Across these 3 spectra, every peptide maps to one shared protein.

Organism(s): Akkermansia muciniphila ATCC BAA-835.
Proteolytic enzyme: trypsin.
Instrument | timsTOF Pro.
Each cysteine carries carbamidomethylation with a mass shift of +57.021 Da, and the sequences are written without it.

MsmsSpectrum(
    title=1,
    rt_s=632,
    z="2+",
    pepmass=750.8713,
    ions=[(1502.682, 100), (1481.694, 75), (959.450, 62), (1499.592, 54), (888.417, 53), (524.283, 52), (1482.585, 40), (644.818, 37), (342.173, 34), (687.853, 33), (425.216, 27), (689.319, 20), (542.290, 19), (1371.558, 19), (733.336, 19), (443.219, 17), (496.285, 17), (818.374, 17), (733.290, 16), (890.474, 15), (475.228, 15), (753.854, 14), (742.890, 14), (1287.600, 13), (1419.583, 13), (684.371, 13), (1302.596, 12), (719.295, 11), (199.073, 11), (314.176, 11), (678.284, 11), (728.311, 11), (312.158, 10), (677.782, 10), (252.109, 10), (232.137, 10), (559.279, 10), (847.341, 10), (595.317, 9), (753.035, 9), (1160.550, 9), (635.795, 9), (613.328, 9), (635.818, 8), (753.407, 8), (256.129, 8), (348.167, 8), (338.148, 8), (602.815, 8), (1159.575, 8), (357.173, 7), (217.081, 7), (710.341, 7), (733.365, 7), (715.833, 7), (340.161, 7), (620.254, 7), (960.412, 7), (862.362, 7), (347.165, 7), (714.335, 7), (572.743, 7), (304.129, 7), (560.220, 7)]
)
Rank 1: NVQTVAAQDVQDGR - very strong
Interpreted peaks: y2 = 232.137 | y3 = 347.165 | y4 = 475.228 | y6 = 689.319 | y8 = 888.417 | y9 = 959.450 | y11 = 1159.575 | b3 = 342.173 | b4 = 443.219 | b5 = 542.290 | b6 = 613.328 | b7 = 684.371 | y12-NH3++ = 635.795 | b4-H2O = 425.216 | b5-H2O = 524.283 | b6-H2O = 595.317

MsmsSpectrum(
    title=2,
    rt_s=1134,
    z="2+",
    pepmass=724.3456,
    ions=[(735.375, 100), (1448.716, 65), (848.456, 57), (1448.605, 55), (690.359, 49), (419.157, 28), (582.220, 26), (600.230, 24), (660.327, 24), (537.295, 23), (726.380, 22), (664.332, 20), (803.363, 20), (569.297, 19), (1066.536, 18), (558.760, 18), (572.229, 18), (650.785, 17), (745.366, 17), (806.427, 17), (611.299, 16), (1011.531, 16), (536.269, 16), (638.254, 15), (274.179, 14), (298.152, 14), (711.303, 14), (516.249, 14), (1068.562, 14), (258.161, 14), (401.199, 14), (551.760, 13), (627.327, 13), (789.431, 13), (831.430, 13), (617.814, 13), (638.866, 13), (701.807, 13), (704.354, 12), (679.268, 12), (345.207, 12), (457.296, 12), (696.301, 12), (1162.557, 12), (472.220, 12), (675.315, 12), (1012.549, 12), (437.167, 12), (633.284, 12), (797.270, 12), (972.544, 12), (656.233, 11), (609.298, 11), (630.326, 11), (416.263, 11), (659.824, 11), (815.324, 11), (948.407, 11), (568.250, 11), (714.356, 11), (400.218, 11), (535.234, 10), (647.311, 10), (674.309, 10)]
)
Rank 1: ESYGYLAQDFVR - very strong
Interpreted peaks: y5 = 664.332 | y6 = 735.375 | y7 = 848.456 | y8 = 1011.531 | y9 = 1068.562 | y11++ = 659.824 | b4 = 437.167 | b5 = 600.230 | y5-NH3 = 647.311 | y7-NH3 = 831.430 | b4-H2O = 419.157 | b5-H2O = 582.220

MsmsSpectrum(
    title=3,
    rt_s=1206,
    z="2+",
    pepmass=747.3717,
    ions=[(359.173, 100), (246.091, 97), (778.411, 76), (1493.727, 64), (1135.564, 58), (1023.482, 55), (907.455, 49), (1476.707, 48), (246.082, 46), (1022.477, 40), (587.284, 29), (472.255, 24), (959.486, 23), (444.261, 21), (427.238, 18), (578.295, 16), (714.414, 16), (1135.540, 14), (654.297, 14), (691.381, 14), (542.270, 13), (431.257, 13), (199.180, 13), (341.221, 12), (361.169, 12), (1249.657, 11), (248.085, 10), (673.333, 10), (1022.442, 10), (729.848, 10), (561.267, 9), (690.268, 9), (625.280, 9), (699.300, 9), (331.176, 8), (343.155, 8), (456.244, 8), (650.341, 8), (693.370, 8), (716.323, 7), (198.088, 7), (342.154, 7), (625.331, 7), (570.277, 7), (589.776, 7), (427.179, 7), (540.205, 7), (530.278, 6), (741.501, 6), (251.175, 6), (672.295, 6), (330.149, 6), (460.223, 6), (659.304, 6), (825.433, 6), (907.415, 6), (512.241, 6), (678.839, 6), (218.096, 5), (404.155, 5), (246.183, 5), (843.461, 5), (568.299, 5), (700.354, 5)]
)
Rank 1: MNILDESLM[+15.9949]NAVK - very strong
Interpreted peaks: y2 = 246.183 | y4 = 431.257 | y5 = 578.295 | y6 = 691.381 | y7 = 778.411 | y8 = 907.455 | y9 = 1022.477 | y10 = 1135.564 | b2 = 246.091 | b3 = 359.173 | b4 = 472.255 | b5 = 587.284 | b6 = 716.323 | y5-NH3 = 561.267 | y7-CH4SO = 714.414 | y12-NH3++ = 673.333 | b6-NH3 = 699.300 | a2 = 218.096 | a3 = 331.176 | a4 = 444.261 | precursor = 1493.727 | NILD internal = 456.244

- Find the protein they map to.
  Phosphoglucomutase/phosphomannomutase alpha/beta/alpha domain I (Amuc_0155, B2ULV5).

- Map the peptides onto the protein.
  MNILDESLMNAVK (8-20), NVQTVAAQDVQDGR (302-315), ESYGYLAQDFVR (477-488).

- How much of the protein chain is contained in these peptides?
  39 of 651 residues (6%).